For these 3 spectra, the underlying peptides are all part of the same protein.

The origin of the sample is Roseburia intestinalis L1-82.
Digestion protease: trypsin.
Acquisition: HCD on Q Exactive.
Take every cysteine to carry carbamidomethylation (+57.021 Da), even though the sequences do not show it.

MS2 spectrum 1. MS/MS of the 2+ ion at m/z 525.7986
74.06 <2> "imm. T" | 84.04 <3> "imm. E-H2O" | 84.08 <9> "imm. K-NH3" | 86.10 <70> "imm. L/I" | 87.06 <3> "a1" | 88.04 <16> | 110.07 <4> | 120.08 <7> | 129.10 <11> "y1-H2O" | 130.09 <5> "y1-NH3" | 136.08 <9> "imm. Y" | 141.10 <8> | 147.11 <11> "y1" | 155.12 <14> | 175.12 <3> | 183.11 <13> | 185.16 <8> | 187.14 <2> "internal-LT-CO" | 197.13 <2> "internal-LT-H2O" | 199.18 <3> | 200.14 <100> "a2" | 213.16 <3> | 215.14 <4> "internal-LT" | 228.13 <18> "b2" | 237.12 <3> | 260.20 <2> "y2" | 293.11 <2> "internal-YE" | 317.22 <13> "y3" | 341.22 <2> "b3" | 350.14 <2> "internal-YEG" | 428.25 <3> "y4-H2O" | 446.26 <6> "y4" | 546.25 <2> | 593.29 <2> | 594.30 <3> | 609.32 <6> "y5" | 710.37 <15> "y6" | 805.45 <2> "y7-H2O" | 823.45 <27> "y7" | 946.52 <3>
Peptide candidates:
  NILTYEGLK (near certain, 99%)

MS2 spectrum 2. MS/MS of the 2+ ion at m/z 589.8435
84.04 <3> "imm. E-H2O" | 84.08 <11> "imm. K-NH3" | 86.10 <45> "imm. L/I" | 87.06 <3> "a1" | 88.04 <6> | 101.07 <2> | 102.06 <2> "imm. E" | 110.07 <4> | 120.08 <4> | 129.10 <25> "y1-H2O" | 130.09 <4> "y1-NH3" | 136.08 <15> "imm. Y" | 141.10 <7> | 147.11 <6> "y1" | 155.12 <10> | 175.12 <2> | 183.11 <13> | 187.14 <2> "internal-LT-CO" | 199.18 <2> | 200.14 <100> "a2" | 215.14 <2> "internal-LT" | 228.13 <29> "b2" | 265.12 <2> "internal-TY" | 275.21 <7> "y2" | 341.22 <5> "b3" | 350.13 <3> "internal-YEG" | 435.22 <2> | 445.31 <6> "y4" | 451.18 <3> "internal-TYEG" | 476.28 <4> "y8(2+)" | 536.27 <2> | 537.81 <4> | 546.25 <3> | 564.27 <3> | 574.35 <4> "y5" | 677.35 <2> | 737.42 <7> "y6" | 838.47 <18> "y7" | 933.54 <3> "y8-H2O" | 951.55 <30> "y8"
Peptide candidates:
  NILTYEGLKK (near certain, 99%)

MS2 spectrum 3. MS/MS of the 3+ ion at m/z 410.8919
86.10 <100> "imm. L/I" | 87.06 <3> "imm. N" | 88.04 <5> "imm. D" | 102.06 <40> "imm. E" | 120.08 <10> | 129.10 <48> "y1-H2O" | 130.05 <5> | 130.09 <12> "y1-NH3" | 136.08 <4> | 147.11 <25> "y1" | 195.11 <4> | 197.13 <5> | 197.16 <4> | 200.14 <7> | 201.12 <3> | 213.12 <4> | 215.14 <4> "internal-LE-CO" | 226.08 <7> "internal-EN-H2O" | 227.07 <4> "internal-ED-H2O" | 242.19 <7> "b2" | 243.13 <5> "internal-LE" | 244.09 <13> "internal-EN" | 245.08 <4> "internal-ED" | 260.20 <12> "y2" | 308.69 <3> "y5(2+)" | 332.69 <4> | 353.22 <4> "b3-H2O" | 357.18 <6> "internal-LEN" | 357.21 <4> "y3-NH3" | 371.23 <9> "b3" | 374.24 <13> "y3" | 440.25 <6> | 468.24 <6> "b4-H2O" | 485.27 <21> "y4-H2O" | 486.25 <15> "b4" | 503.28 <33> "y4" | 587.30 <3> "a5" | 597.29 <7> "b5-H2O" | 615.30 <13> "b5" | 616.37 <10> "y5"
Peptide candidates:
  KLEDELENLK (near certain, 99%)

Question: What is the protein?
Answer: Transcription elongation factor GreA (greA, C7G5P5).

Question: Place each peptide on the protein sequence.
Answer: NILTYEGLK (5-13), NILTYEGLKK (5-14), KLEDELENLK (14-23).

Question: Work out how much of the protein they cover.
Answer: They account for 19 of the protein's 159 residues (12%).